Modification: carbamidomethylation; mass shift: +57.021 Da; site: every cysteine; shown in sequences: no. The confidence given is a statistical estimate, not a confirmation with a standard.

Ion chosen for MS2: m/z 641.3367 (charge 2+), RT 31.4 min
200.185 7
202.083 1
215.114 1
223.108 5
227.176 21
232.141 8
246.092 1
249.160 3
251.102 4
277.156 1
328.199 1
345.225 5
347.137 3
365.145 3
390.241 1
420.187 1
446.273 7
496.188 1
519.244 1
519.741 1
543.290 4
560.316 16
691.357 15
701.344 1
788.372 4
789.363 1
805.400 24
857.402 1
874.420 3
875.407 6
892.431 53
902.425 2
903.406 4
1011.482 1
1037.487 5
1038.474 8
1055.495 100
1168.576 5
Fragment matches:
232.14 → y2
345.23 → y3
446.27 → y4
560.32 → y5
691.36 → y6
805.40 → y7
892.43 → y8
1055.50 → y9
1168.58 → y10
227.18 → b2
390.24 → b3
215.11 → y2-NH3
328.20 → y3-NH3
543.29 → y5-NH3
788.37 → y7-NH3
874.42 → y8-H2O
875.41 → y8-NH3
1037.49 → y9-H2O
1038.47 → y9-NH3
519.24 → y9-H2O^2
519.74 → y9-NH3^2
202.08 → int SN
223.11 → int YS-CO
246.09 → int NM
249.16 → int IY-CO
251.10 → int YS
277.16 → int IY
347.14 → int MNT
365.15 → int YSN
496.19 → int YSNM
Interpretation: LIYSNMNTLGR (99%)
Theoretical neutral mass: 1280.6547 Da
Bond coverage: 9 of 10
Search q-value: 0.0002
Protein match: Basic juvenile hormone-suppressible protein 2-like (LOC113516016, A0A6J1WMG8)
Organism: Galleria mellonella
Observed mass: 1280.659 Da

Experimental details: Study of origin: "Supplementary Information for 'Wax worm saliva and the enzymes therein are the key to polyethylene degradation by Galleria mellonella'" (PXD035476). The sample material stems from Galleria mellonella. The study asks whether wax worm (Galleria mellonella larva) saliva and its enzymes oxidize and depolymerize polyethylene. Saliva proteins were profiled by shotgun proteomics, and fractions from size exclusion and ion exchange chromatography were analysed to narrow down candidate oxidases. Experimental condition: material: saliva; time: larva; medium: beeswax. Proteolytic enzyme: trypsin. The measurements were made on Q Exactive HF.